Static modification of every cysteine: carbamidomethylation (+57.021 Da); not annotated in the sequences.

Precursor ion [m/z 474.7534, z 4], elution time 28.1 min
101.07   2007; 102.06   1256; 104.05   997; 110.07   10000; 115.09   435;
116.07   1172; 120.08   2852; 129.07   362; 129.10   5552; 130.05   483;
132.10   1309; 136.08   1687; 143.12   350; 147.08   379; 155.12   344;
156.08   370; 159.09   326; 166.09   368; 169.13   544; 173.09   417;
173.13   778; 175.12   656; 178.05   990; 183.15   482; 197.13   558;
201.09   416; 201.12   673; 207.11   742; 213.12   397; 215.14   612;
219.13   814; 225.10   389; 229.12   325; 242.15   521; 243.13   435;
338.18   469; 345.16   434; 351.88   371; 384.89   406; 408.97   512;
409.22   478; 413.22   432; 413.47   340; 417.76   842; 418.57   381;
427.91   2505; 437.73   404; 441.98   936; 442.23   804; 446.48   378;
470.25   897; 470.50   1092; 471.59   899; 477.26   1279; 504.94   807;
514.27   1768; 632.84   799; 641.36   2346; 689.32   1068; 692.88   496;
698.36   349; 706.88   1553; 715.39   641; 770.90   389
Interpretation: RRLEREQLAEMQHSL
Estimated confidence: 90%
Lower-ranked matches: none in contention
Modified residues: none; Precursor mass error: +2.6 ppm; Matched intensity: 53%; Backbone bonds with an ion: 6 of 14; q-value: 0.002; Termini: one end was not made by the enzyme; Stretches of unproven order: R1-A9
Peaks accounted for: imm(Q) 101.07; imm(E) 102.06; imm(M) 104.05; imm(H) 110.07; y1 132.10; AE-CO internal 173.09; AE internal 201.09; y2-H2O 201.12; LE-CO internal 215.14; y2 219.13; HS internal 225.10; QL internal 242.15; LE internal 243.13; y3-H2O 338.18; b9+++ 384.89; b10+++ 427.91; EQLA internal 442.23; p-H2O++++ 470.25; p-NH3++++ 470.50; b11+++ 471.59; b12+++ 514.27; b10-NH3++ 632.84; b10++ 641.36; b11-NH3++ 698.36; b11++ 706.88; b12++ 770.90

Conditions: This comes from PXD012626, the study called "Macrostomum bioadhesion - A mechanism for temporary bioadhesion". In terms of species, the sample is from Macrostomum lignano. The digestion used Lys-N. Measured on Q Exactive (HCD).